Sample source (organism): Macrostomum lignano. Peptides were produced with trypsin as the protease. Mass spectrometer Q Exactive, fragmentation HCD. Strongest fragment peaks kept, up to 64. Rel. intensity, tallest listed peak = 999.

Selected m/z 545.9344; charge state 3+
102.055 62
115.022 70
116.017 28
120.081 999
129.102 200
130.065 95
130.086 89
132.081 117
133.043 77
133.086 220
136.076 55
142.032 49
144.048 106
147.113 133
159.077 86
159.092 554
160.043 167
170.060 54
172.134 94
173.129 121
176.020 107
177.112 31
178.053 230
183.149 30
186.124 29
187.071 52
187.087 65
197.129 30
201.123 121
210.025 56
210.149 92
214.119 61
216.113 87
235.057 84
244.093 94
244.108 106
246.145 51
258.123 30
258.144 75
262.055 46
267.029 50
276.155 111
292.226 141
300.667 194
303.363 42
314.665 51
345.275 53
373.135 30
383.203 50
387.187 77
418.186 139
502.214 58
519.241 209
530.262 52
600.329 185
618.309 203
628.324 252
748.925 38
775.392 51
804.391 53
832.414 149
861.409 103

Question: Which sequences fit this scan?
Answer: C[+57.0215]TRPIFGWVNEEK
Estimated confidence: 0.99
Competing matches: none close

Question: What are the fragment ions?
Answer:
immonium F: 120.081
immonium W: 159.092
b(5): 628.324
y(4): 519.241
y(5): 618.309
y(1)-H2O: 129.102
a(5): 600.329
b(7): 832.414
b(3): 418.186
y(1): 147.113
y(2): 276.155
int. GW: 244.108
y(7): 861.409
int. NE: 244.093
y(1)-NH3: 130.086
int. GW-CO: 216.113
a(1): 133.043
y(3)-H2O: 387.187
y(2)-H2O: 258.144
immonium E: 102.055
int. VN: 214.119
y(4)-NH3: 502.214
y(6): 804.391
b(6): 775.392
b(5) 2+: 314.665
int. NEE: 373.135
b(4) 2+: 258.123
int. VN-CO: 186.124

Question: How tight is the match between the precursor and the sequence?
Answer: Using the theoretical m/z of 545.9364, one obtains an error of -3.7 ppm.